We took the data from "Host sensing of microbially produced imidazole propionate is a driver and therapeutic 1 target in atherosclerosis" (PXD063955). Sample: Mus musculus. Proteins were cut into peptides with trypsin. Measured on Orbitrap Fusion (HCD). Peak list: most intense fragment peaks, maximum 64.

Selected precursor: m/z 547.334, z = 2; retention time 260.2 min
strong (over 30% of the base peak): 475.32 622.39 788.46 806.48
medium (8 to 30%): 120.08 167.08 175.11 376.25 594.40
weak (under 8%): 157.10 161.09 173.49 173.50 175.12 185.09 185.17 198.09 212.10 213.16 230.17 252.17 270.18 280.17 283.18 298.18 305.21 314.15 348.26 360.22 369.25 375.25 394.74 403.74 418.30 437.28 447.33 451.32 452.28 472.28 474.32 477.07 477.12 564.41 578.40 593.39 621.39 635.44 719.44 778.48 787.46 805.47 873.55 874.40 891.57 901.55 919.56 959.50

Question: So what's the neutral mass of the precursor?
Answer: 1092.653 Da, where the mass equals 2 times (m/z − 1.00728).

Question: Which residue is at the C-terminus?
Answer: G, that is, glycine.

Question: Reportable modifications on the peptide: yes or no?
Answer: Yes. Reportable: a TMTpro tag on the N-terminus.

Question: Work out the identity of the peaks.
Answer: 622.39 -> b3 | 475.32 -> b2 | 788.46 -> b5-H2O | 806.48 -> b5 | 376.25 -> b1 | 167.08 -> int. PS-H2O | 120.08 -> immonium F | 175.11 -> y2 | 594.40 -> a3 | 778.48 -> a5 | 891.57 -> a6 | 185.09 -> int. PS | 447.33 -> a2 | 919.56 -> b6 | 901.55 -> b6-H2O | 348.26 -> a1 | 298.18 -> int. PSI | 270.18 -> y3-H2O | 185.17 -> int. IV-CO | 157.10 -> y2-H2O | 280.17 -> int. PSI-H2O | 213.16 -> int. IV | 305.21 -> intact tag | 719.44 -> b4 | 472.28 -> y5

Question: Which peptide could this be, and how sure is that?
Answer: [+304.2071]-AVFPSIVG [confident]

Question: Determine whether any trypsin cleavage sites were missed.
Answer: Zero missed sites.

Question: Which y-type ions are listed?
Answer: y2 and y5.